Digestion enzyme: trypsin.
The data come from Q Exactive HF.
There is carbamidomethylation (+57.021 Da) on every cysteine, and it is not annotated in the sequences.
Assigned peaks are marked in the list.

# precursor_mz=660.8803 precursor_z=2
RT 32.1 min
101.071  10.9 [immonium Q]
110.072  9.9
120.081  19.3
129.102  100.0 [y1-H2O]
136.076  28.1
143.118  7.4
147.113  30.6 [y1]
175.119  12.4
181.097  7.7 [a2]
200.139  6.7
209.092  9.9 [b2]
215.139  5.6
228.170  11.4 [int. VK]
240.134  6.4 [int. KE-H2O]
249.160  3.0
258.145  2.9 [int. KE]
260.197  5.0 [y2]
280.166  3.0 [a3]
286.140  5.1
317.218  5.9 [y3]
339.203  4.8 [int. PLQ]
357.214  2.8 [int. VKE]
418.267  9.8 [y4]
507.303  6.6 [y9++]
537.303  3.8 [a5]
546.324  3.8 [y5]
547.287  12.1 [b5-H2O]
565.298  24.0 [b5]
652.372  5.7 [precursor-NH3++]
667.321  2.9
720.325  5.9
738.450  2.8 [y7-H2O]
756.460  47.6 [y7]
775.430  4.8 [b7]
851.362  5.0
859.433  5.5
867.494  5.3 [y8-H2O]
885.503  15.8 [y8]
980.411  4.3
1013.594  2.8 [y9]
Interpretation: [-17.0265]-QPVKEPLQTGLK
Estimated confidence: almost certain, 99%
Next best: none
Mods: cyclisation to pyroglutamate on the N-terminus
Elemental formula: C60H101N15O18
Calculated monoisotopic mass: 1319.7449 Da
Cleavages seen: 9 of 11
Measured neutral mass: 1319.746 Da
Order taken from the database: Q1-P2, P6-L7